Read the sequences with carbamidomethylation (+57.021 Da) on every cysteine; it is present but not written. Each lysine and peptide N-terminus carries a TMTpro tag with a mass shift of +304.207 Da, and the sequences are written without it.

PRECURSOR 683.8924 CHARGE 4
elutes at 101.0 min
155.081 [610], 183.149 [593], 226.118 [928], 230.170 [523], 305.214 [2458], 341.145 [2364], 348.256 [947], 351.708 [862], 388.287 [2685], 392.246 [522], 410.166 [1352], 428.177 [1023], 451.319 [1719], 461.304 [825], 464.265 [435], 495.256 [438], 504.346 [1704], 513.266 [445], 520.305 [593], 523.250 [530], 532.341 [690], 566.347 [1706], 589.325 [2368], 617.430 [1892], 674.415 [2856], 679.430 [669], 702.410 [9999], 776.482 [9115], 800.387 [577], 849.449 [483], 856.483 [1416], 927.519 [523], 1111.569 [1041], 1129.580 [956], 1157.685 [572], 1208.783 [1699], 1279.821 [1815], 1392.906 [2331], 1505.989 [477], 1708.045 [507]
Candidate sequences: {"SQS[Phospho]LPGADSLLAKPIDK": "99%"}
Precursor error: +2.3 ppm | Share of listed intensity explained: 76% | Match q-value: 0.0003 | Measured neutral mass: 2731.540 Da | Residues the ladder does not order: S3-L4, P5-A7, D8-S9
Marked peaks:
| m/z | ion |
|---|---|
| 451.319 | y(1) |
| 566.347 | y(2) |
| 679.430 | y(3) |
| 776.482 | y(4) |
| 1208.783 | y(5) |
| 1279.821 | y(6) |
| 1392.906 | y(7) |
| 1505.989 | y(8) |
| 1708.045 | y(10) |
| 392.246 | b(1) |
| 520.305 | b(2) |
| 800.387 | b(4) |
| 589.325 | b(3)-H3PO4 |
| 702.410 | b(4)-H3PO4 |
| 856.483 | b(6)-H3PO4 |
| 927.519 | b(7)-H3PO4 |
| 1129.580 | b(9)-H3PO4 |
| 155.081 | int PG |
| 226.118 | int PGA |
| 341.145 | int PGAD |
| 428.177 | int PGADS |
| 504.346 | int AK |
| 617.430 | int LAK |
| 305.214 | whole tag |

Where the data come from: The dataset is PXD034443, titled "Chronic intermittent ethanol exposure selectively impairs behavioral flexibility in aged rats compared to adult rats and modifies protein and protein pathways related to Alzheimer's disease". Sample species: Rattus norvegicus. Sample details: material: hippocampus; time: aged (70 weeks old at start); extract: phosphopeptide enrichment; tmt mix: ethanol gavage and water gavage rats; fraction: 5. Protease: trypsin. Acquisition was done on Q Exactive HF.